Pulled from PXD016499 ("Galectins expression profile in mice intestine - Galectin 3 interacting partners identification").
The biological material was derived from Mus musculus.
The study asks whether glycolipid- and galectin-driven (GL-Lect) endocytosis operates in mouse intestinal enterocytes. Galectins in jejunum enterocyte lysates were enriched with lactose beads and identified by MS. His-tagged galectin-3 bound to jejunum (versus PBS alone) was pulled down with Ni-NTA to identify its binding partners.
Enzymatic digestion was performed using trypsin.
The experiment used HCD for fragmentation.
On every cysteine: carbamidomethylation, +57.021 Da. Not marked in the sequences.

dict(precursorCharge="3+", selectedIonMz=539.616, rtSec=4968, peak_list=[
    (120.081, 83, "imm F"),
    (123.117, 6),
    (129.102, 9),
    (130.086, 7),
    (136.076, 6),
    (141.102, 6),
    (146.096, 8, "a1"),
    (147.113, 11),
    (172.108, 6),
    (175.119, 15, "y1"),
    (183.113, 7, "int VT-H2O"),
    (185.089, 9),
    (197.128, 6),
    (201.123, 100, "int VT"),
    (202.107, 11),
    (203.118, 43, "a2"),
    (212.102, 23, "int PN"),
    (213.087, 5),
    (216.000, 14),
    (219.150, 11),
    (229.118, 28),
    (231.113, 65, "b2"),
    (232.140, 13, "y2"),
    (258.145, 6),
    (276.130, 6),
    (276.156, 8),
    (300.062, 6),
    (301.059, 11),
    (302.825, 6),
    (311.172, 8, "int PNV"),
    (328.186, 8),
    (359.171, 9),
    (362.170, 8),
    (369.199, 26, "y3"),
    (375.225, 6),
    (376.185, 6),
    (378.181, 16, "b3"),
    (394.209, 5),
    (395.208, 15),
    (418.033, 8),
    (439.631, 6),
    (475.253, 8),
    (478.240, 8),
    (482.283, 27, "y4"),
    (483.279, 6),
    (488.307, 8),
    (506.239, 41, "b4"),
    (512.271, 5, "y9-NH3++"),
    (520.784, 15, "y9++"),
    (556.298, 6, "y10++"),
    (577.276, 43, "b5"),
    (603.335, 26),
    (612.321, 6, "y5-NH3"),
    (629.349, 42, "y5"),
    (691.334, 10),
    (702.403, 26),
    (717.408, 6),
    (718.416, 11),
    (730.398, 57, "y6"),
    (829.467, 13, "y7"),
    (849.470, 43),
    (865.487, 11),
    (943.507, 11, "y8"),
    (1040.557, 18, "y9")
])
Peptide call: (+26.02)-FGFQAPNVTFLHGR (very likely)
PTMs: an acetaldehyde adduct on the N-terminus
Theoretical neutral mass: 1615.8259 Da
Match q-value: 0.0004
From protein: Arsenite methyltransferase (As3mt, Q91WU5)
Position in protein: 123-136
Organism: Mus musculus
Order not shown by the fragments: F1-G2